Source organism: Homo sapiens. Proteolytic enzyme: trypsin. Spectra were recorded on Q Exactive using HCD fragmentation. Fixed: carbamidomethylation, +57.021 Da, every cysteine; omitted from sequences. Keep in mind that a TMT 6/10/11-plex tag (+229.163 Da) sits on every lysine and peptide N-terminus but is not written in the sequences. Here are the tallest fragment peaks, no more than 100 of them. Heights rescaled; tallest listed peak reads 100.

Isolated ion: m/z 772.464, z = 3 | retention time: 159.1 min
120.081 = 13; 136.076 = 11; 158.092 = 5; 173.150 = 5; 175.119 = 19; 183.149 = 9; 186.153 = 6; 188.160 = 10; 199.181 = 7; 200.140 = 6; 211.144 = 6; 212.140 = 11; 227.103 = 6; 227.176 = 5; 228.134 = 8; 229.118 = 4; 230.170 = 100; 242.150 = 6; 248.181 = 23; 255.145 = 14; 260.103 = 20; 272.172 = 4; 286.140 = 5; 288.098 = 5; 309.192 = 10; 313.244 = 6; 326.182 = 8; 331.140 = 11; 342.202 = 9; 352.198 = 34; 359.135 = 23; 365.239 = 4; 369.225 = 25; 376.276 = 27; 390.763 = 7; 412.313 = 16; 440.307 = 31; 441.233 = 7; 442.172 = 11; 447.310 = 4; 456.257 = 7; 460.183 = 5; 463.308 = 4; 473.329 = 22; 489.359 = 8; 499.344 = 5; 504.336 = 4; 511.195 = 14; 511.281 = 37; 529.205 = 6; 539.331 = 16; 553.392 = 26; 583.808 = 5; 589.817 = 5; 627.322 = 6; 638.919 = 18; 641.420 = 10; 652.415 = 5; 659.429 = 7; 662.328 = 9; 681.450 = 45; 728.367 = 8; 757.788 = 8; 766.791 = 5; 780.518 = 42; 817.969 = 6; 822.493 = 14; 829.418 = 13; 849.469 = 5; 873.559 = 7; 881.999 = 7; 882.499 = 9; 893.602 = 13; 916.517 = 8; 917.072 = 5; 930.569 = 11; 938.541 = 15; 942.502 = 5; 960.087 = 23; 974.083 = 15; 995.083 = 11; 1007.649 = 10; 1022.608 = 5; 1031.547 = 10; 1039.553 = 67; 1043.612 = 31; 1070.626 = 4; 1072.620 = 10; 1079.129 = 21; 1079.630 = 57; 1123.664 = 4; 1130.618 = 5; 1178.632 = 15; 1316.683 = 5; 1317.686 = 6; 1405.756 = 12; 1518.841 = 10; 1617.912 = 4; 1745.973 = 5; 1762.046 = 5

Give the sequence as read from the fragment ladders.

The 3+ precursor ion, m/z 772.464, has neutral mass 2314.370 Da.

Start at 19.018 (water plus a proton) and follow the y series from the C-terminus:
y1 175.119: +156.101 = R
y2 272.172: +97.053 = P
y3 369.225: +97.053 = P
y4 456.257: +87.032 = S
y6 627.322: +171.065 = a gap that may be G + N (this step gives no order)
y7 728.367: +101.045 = T
y8 829.418: +101.051 = T
y9 942.502: +113.084 = L/I
y10 1039.553: +97.051 = P
End of the y ladder to MH+: 1275.82 = a gap, not read here

b series, reading in from the N-terminus, initial value a proton (1.007):
b2 440.307: +439.300 = a gap that may be L/I + P, after taking off the terminal +229.16 (this step gives no order)
b3 553.392: +113.085 = L/I
b4 681.450: +128.058 = Q
b5 780.518: +99.068 = V
b6 893.602: +113.084 = L/I
b7 1007.649: +114.047 = N

b 1007.649 plus y 1039.553 differs from the neutral mass plus two protons by 269.18 = a gap that may be L/I + R (this step gives no order)

Reading, N- to C-terminus: [439.300 Da]LQVLN[269.18 Da]PLTT[171.065 Da]SPPR (unresolved stretches are given as masses). I and L are not distinguished.

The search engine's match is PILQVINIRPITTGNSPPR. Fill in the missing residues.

439.300 Da is [+229.1629]-PI, whose residues add up to 439.300.
269.18 Da is IR, whose residues add up to 269.185.
171.065 Da is GN, whose residues add up to 171.064.
Peptide mass: 2314.369 Da (calculated).

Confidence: firm
Fragment annotation:
- y1, 175.119
- y2, 272.172
- y3, 369.225
- y4, 456.257
- y6, 627.322
- y7, 728.367
- y8, 829.418
- y9, 942.502
- y10, 1039.553
- y15(2+), 817.969
- y16(2+), 881.999
- y17(2+), 938.541
- y18(2+), 995.083
- b2, 440.307
- b3, 553.392
- b4, 681.450
- b5, 780.518
- b6, 893.602
- b7, 1007.649
- b9(2+), 638.919
- b15(2+), 930.569
- b16(2+), 974.083
- b17(2+), 1022.608
- y1-17, 158.092
- y2-17, 255.145
- y3-17, 352.198
- y10-18(2+), 511.281
- y11-17, 1178.632
- y11-17(2+), 589.817
- y13-17, 1405.756
- y14-17, 1518.841
- y15-17, 1617.912
- y16-17, 1745.973
- a2, 412.313
- parent-17(3+), 766.791
- int PI-28, 183.149
- int IL-28, 199.181
- int QV-28, 200.140
- int PI, 211.144
- int IL, 227.176
- int QV, 228.134
- int LQ, 242.150
- tag ion, 230.170
- y16(2+) iso1, 882.499